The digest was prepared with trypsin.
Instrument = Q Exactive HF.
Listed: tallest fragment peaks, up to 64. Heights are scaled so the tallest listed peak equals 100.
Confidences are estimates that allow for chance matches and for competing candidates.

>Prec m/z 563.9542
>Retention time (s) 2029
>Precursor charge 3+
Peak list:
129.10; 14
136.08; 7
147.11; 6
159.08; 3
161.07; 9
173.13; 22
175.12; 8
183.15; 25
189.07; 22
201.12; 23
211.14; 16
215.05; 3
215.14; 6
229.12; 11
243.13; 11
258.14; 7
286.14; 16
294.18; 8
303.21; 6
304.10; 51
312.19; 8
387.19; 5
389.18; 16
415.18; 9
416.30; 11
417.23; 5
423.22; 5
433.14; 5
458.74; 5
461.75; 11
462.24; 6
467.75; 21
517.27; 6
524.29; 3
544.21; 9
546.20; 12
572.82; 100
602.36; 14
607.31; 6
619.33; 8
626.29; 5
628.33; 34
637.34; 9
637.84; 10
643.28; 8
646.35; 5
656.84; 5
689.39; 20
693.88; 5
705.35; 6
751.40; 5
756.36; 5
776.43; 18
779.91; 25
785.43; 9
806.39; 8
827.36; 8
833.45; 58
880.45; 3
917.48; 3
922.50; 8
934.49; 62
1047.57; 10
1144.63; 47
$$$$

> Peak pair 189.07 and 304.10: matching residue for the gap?
Gap: 115.03 | Match: aspartate (D) | Residue mass: 115.03

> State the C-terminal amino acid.
K, lysine.

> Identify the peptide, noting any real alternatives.
MGDITPLTGSN(+0.98)GEIRK 85%

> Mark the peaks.
147.11: y_1
303.21: y_2
416.30: y_3
602.36: y_5
637.34: y_12^2
693.88: y_13^2
751.40: y_14^2
779.91: y_15^2
189.07: b_2
304.10: b_3
129.10: y_1-H2O
628.33: y_12-H2O^2
161.07: a_2
286.14: int. GDI
294.18: int. ITP-H2O
312.19: int. ITP
387.19: int. GDIT
415.18: int. N(+0.98)GEI
637.84: y_12^2 isotope

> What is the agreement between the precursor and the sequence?
Compared with the calculated m/z (563.9541), the error amounts to +0.3 ppm.

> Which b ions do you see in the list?
b2 and b3.

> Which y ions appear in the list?
y1, y2, y3, y5, y12, y13, y14 and y15.